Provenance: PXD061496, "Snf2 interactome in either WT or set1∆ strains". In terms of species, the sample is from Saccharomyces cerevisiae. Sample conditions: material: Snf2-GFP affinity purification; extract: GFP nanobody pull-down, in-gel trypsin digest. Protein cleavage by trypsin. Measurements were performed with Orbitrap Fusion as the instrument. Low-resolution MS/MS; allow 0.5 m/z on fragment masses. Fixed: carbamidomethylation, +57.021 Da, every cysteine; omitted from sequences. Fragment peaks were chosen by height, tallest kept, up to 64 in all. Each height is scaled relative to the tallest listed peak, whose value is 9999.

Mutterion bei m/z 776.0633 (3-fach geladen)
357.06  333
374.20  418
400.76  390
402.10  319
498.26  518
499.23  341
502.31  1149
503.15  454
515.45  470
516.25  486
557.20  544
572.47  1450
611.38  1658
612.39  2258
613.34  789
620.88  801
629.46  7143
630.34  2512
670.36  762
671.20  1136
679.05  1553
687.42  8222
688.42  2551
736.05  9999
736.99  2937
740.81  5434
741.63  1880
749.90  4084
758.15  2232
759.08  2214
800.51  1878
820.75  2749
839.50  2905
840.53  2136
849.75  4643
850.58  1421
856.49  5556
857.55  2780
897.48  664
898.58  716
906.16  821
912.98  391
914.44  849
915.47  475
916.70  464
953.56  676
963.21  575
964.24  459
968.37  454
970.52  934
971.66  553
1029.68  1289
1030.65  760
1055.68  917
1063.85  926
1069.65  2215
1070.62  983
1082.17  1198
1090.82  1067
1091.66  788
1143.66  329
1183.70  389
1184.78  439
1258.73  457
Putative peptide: SLNSNININVNNNN[Deamidated]IGQQQVK
Reliability: 0.65
Lower-ranked matches: SLNSNININVNNN[Deamidated]NIGQQQVK (confidence 0.30)
The fragments leave the site open.
From protein: SWI/SNF chromatin-remodeling complex subunit SWI1 (SWI1, P09547)
Measured neutral mass: 2325.168 Da
Fragment matches (top candidate): 400.76 y7^2+, 402.10 b4, 498.26 b5-18, 502.31 y4, 503.15 y4 iso1, 515.45 y9^2+, 516.25 b5, 572.47 y10^2+, 611.38 b6-18, 612.39 y5-18 or b6-17, 629.46 y11^2+ or b6, 679.05 y12^2+, 687.42 y6, 688.42 y6 iso1, 736.05 y13^2+, 800.51 y7, 820.75 b15^2+, 839.50 b8-17, 849.75 y15^2+, 856.49 b8, 857.55 b8 iso1, 898.58 y8-17, 906.16 y16^2+, 912.98 b17^2+, 953.56 b9-17, 963.21 y17^2+, 970.52 b9, 971.66 b9 iso1, 1029.68 y9, 1030.65 y9 iso1, 1063.85 y19^2+, 1069.65 b10, 1070.62 b10 iso1, 1090.82 b20^2+, 1143.66 y10, 1183.70 b11